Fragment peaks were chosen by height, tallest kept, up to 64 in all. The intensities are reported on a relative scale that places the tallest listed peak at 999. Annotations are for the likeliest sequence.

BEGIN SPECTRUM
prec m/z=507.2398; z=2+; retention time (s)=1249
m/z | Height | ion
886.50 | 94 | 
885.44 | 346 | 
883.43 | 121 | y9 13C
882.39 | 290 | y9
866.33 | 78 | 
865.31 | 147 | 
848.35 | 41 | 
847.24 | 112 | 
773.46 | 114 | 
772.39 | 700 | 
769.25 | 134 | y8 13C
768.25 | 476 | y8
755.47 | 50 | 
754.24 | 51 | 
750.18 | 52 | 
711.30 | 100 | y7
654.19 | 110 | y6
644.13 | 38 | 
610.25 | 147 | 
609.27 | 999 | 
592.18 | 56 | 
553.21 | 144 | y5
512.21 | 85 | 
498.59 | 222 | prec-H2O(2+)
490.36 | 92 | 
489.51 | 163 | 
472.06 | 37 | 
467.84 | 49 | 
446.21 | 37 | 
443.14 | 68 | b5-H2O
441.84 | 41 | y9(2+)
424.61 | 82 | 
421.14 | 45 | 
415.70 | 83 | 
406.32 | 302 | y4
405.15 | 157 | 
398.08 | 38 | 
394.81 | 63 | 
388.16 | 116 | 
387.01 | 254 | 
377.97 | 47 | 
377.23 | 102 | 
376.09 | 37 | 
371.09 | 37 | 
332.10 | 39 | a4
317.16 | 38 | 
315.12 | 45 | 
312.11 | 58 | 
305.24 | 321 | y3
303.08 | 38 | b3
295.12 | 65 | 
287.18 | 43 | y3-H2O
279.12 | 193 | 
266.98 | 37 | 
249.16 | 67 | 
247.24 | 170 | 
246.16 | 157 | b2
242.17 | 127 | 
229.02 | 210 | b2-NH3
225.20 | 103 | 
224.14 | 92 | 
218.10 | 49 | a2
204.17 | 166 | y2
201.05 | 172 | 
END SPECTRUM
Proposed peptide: MNGGTFTTGK [0.99]
Monoisotopic mass: 1012.4648 Da
Bond coverage: 8 of 9
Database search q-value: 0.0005
Protein match: Phage-like element PBSX protein XkdK (xkdK, P54331)
Position in protein: 1-10
Organism: Bacillus subtilis
Precursor neutral mass: 1012.465 Da
Stretches of unproven order: G9-K10

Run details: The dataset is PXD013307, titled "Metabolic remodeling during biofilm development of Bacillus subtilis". In terms of species, the sample is from Bacillus subtilis subsp. subtilis NCIB 3610 = ATCC 6051 = DSM 10. Experimental condition: strain: NCIB 3610; material: pellicle biofilm cells; time: 32 h. Proteins were digested with trypsin. Fragmentation type: HCD. MS2 resolution: low (0.5 m/z tolerance).